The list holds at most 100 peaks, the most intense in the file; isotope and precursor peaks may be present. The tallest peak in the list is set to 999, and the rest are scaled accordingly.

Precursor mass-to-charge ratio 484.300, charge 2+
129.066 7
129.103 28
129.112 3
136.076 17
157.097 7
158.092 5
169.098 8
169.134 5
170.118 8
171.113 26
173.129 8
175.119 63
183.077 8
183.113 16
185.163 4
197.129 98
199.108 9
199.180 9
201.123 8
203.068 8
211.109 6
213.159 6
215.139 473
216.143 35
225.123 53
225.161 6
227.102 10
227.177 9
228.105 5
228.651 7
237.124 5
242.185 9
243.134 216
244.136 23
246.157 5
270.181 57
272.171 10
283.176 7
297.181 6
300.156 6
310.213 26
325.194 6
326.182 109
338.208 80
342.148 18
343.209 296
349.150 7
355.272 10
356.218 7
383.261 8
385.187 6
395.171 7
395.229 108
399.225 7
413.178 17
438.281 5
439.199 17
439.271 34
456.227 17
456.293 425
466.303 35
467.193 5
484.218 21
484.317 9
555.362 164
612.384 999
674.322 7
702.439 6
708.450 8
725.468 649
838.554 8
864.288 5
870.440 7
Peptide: ELLGVLPAR, very high
Monoisotopic mass: 966.5862 Da; Cleavages seen: 8 of 8; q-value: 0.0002
Labelled peaks: 175.12 (y1), 246.16 (y2), 343.21 (y3), 456.29 (y4), 228.65 (y4++), 555.36 (y5), 612.38 (y6), 725.47 (y7), 838.55 (y8), 243.13 (b2), 356.22 (b3), 158.09 (y1-NH3), 326.18 (y3-NH3), 438.28 (y4-H2O), 439.27 (y4-NH3), 225.12 (b2-H2O), 338.21 (b3-H2O), 395.23 (b4-H2O), 215.14 (a2), 129.10 (int GV-CO), 157.10 (int GV), 169.10 (int PA), 171.11 (int LG), 185.16 (int VL-CO), 199.18 (int LL-CO), 213.16 (int VL), 227.18 (int LL), 270.18 (int LGV), 310.21 (int VLP), 129.11 (immonium R), 216.14 (a2 M+1), 244.14 (b2 M+1)

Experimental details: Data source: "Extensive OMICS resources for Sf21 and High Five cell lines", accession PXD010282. Species listed for the study: Spodoptera frugiperda and Trichoplusia ni. Sample conditions: strain: High Five; material: cells; extract: tryptic peptides, high pH reversed-phase prefractionated; method: MaxQuant Andromeda peak list, HCD FTMS. The protease used was trypsin. Fragments with a clear isotope pattern were recalculated as singly charged ions.